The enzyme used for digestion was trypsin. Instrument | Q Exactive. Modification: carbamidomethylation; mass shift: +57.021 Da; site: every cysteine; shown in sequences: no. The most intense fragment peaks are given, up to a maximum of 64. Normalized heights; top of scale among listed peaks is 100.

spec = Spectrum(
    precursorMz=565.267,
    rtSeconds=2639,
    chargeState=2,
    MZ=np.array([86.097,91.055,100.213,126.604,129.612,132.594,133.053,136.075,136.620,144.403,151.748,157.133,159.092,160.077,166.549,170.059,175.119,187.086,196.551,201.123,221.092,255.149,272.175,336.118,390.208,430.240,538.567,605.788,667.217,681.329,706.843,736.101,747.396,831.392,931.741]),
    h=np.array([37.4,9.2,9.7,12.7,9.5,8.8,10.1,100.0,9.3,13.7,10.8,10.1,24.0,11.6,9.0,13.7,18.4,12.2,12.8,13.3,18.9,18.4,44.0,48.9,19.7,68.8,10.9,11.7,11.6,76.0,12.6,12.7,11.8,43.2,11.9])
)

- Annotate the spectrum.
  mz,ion
86.097,immonium L/I
136.075,immonium Y
175.119,y1
221.092,b2
336.118,b3
390.208,y4
681.329,y7

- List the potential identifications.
  YGDLGAYGSAR
ID confidence: secure, 99%

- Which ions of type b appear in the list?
  b2 and b3.

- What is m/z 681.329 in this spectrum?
  m/z 681.329 is labelled y7, which refers to the last 7 residues (GAYGSAR), charge 1+.